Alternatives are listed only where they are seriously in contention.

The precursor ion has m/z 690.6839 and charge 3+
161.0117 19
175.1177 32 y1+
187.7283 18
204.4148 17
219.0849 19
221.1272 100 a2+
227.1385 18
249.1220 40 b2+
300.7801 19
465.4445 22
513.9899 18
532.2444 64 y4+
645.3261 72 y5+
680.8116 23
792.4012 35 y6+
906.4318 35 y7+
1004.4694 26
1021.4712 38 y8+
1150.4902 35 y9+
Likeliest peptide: TFFVALAAVEDNFLNQDR - 90%
PTMs: none
Mass error: +3.9 ppm
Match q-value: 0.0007
Organism: Aspergillus brasiliensis
Observed mass: 2069.030 Da
Order not shown by the fragments: T1-F2, F3-V9, N15-D17

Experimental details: Organism(s): Aspergillus brasiliensis CBS 101740. Recorded for this sample: strain: CBS 101740; material: conidia; treatment: untreated control; dose: 0 J/cm2. Digestion: trypsin. What were the spectra measured on? Q Exactive HF.